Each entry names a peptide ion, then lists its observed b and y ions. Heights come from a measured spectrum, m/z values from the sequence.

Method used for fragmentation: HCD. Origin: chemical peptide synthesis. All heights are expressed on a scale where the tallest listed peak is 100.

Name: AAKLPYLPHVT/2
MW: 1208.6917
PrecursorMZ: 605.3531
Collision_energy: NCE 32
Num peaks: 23
110.0706 5 imm H
120.0655 1 y1
143.0815 4 b2
219.1339 2 y2
271.1765 26 b3
356.1928 10 y3
384.2605 99 b4
413.7265 9 y7 2+
427.7604 2 b8 2+
453.2456 100 y4
470.2686 1 y8 2+
481.3133 2 b5
496.2898 16 b9 2+
534.3160 4 y9 2+
545.8240 2 b10 2+
566.3297 12 y5
644.3766 5 b6
757.4607 14 b7
826.4457 92 y7
854.5134 4 b8
939.5298 18 y8
991.5724 3 b9
1067.6248 2 y9

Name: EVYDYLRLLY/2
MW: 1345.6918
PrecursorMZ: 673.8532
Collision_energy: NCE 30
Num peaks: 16
182.0812 36 y1
229.1183 45 b2
295.1652 11 y2
392.1816 4 b3
470.2322 4 b7 2+
507.2086 4 b4
526.7742 2 b8 2+
559.7977 2 y8 2+
564.3504 28 y4
677.4344 42 y5
840.4978 61 y6
939.4570 11 b7
955.5247 68 y7
1052.5411 18 b8
1118.5880 100 y8
1165.6252 10 b9

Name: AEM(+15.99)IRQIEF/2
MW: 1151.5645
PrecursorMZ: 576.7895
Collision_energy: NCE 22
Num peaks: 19
166.0863 35 y1
201.0870 12 b2
295.1288 24 y2
348.1224 11 b3
373.1867 10 b6 2+
408.2129 4 y3
429.7287 21 b7 2+
461.2065 4 b4
476.7497 9 y7 2+
494.2500 100 b8 2+
536.2715 4 y4
541.2710 3 y8 2+
617.3076 8 b5
692.3726 12 y5
745.3661 16 b6
805.4567 9 y6
858.4502 75 b7
952.4921 16 y7
987.4928 47 b8

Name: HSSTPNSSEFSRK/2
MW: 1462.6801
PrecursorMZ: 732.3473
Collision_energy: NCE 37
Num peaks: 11
147.1128 10 y1
225.0982 98 b2
312.1302 10 b3
413.1779 13 b4
526.2620 10 y9 2+
659.2946 18 b12 2+
840.4210 9 y7
1051.5167 100 y9
1152.5643 18 y10
1239.5964 68 y11
1326.6284 49 y12

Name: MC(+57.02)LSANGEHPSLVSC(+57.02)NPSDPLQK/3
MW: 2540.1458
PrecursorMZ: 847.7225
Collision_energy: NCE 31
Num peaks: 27
147.1128 9 y1
275.1714 15 y2
292.0784 74 b2
388.2554 3 y3
392.7136 4 y7 2+
405.1625 10 b3
485.3082 100 y4
492.1945 3 b4
600.3351 7 y5
687.3672 3 y6
771.3851 4 y14 2+
784.4199 39 y7
839.9145 5 y15 2+
898.4629 9 y8
932.9465 2 y17 2+
989.9680 3 y18 2+
1000.3975 6 b9
1058.4935 9 y9
1069.0026 17 y20 2+
1125.5446 19 y21 2+
1145.5255 15 y10
1205.5599 5 y22 2+
1244.5940 5 y11
1297.5664 2 b12
1396.6348 4 b13
1444.7101 3 y13
1541.7628 19 y14

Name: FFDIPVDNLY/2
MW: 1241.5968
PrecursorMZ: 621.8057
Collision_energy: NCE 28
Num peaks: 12
182.0812 41 y1
295.1441 12 b2
295.1652 8 y2
410.1711 100 b3
523.2551 18 b4
620.3079 7 b5
719.3763 5 b6
720.3563 62 y6
833.4404 3 y7
834.4033 7 b7
948.4462 31 b8
1061.5303 9 b9

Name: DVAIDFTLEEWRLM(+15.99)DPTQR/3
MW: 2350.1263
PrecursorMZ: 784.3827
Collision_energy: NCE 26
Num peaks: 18
175.1190 4 y1
215.1026 40 b2
286.1397 60 b3
399.2238 10 b4
501.2780 27 y4
514.2507 4 b5
516.7664 4 y8 2+
609.8060 6 y9 2+
674.3273 8 y10 2+
738.8486 18 y11 2+
762.3668 3 b7
795.3907 18 y12 2+
845.9145 24 y13 2+
876.4244 2 y7
919.4487 31 y14 2+
976.9622 100 y15 2+
1033.5043 40 y16 2+
1069.0228 52 y17 2+

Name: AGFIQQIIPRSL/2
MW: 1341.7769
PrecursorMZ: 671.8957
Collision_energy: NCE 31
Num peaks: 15
132.1019 3 y1
276.1343 38 b3
375.2350 4 y3
389.2183 13 b4
472.2878 100 y4
477.7902 2 y8 2+
517.2769 7 b5
585.3719 38 y5
645.3355 10 b6
698.4559 30 y6
758.4196 12 b7
826.5145 40 y7
871.5036 5 b8
954.5731 44 y8
1067.6571 5 y9

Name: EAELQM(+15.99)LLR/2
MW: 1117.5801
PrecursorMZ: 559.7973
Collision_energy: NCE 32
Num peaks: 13
175.1190 58 y1
201.0870 37 b2
288.2030 50 y2
330.1296 25 b3
338.6942 16 y5 2+
395.2362 21 y6 2+
401.2871 45 y3
443.2137 2 b4
548.3225 90 y4
676.3810 100 y5
789.4651 56 y6
918.5077 32 y7
989.5448 3 y8

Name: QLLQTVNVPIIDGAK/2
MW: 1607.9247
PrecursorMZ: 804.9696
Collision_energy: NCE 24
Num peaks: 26
147.1128 4 y1
218.1499 3 y2
242.1499 57 b2
275.1714 14 y3
355.2340 49 b3
390.1983 16 y4
483.2926 18 b4
503.2824 11 y5
584.3402 10 b5
616.3665 2 y6
627.8563 10 y12 2+
683.4086 9 b6
684.3983 17 y13 2+
713.4192 100 y7
740.9403 2 y14 2+
797.4516 5 b7
812.4876 24 y8
896.5200 12 b8
926.5306 97 y9
1025.5990 50 y10
1106.6569 2 b10
1126.6466 75 y11
1219.7408 1 b11
1254.7052 43 y12
1334.7678 1 b12
1367.7893 31 y13

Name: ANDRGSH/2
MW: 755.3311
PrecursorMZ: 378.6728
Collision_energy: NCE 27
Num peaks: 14
156.0768 100 y1
186.0873 10 b2
228.6193 13 y4 2+
243.1088 6 y2
286.1328 9 y5 2+
300.1302 6 y3
301.1143 4 b3
343.1543 47 y6 2+
456.2314 13 y4
457.2154 6 b4
514.2368 8 b5
571.2583 39 y5
601.2689 91 b6
685.3012 29 y6